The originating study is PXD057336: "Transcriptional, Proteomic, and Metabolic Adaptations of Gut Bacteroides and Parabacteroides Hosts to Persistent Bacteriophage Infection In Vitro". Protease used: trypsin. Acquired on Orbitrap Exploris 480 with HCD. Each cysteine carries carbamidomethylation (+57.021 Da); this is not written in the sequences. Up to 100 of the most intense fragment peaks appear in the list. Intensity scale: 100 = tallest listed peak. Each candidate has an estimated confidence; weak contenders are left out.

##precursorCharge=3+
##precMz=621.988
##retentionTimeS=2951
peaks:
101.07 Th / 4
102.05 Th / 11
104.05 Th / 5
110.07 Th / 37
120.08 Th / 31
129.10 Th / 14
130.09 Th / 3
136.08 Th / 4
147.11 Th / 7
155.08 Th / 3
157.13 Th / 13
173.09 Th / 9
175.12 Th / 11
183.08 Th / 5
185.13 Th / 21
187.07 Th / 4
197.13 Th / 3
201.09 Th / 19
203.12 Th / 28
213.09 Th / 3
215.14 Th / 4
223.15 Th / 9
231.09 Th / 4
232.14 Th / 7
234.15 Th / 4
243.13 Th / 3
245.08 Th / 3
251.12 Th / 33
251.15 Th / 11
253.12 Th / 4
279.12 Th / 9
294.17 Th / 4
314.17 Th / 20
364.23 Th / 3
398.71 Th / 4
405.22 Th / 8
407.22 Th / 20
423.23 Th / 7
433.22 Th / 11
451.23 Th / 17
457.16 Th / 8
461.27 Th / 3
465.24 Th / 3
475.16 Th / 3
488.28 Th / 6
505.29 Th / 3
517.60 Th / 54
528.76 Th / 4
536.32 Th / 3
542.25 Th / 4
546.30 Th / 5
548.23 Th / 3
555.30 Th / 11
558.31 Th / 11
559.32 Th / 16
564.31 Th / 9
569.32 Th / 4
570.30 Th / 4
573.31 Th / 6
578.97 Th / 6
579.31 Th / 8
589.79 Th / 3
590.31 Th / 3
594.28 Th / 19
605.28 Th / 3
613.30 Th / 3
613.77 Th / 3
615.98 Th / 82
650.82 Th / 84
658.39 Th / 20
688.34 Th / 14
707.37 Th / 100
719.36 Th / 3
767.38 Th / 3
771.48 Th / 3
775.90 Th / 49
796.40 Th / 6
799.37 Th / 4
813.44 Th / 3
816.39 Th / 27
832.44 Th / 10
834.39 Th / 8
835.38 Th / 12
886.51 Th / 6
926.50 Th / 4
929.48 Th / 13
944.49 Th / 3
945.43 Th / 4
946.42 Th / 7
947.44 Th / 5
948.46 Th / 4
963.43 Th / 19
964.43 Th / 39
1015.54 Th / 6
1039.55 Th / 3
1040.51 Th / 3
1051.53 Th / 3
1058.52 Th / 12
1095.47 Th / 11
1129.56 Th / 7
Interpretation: EALHIIMNEPERQQR
Confidence: 99%
Modified residues: none
Chemical formula: C78H130N26O25S
Calculated monoisotopic mass: 1862.9421 Da
Share of listed intensity explained: 58%
Bonds covered: 10 of 14
Species: Bacteroides intestinalis
Precursor neutral mass: 1862.942 Da
Order not shown by the fragments: N8-E9, P10-E11, R12-Q14
Annotated peaks:
101.07 → Q immonium
102.05 → a1
104.05 → M immonium
110.07 → H immonium
157.13 → int(AL-CO)
173.09 → a2
175.12 → y1
183.08 → b2-H2O
185.13 → int(AL)
201.09 → b2
223.15 → int(LH-CO)
251.15 → int(LH)
294.17 → y4++
314.17 → b3
364.23 → int(LHI)
398.71 → y6-NH3++
407.22 → y6++
423.23 → a4
433.22 → b4-H2O
451.23 → b4
517.60 → y12+++
528.76 → y8++
536.32 → a5
546.30 → b5-H2O
555.30 → y13+++
564.31 → b5
569.32 → y4-H2O
578.97 → y14+++
579.31 → y14+++ isotope
594.28 → y9++
615.98 → p-H2O+++
650.82 → y10++
707.37 → y11++
767.38 → y12-NH3++
775.90 → y12++
796.40 → y6-NH3
832.44 → y13++
1051.53 → b9
Likely also present: FMEDEENLSK (2+, m/z 621.27): y1 147.11, y2 234.15, b2 279.12, y4 461.27, y5 590.31, y6 719.36, y7 834.39, y8 963.43